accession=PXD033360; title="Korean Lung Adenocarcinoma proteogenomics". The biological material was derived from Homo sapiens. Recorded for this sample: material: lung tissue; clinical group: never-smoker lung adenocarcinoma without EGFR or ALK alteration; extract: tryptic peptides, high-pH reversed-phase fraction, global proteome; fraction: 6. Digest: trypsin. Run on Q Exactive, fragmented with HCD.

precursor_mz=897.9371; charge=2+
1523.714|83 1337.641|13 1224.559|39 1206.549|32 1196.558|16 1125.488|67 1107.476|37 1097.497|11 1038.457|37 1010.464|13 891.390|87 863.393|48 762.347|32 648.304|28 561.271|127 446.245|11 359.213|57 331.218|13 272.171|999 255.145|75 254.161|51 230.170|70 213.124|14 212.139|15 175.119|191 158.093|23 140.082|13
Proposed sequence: (+229.16)-ESDSNEFSVIADPR (99%)
Elemental formula: C73[13C]4H120N19[15N]O29 | Monoisotopic mass: 1793.8635 Da | Mass error: -2.1 ppm | Bonds covered: 12 of 13 | Organism: Homo sapiens | Order not shown by the fragments: A11-D12
Assigned peaks: [(158.093, "y1-NH3"), (175.119, "y1"), (230.170, "cleaved tag"), (254.161, "y2-H2O"), (255.145, "y2-NH3"), (272.171, "y2"), (331.218, "a1"), (359.213, "b1"), (446.245, "b2"), (561.271, "b3"), (648.304, "b4"), (762.347, "b5"), (863.393, "a6"), (891.390, "b6"), (1010.464, "a7"), (1038.457, "b7"), (1097.497, "a8"), (1107.476, "b8-H2O"), (1125.488, "b8"), (1196.558, "a9"), (1206.549, "b9-H2O"), (1224.559, "b9"), (1337.641, "b10"), (1523.714, "b12")]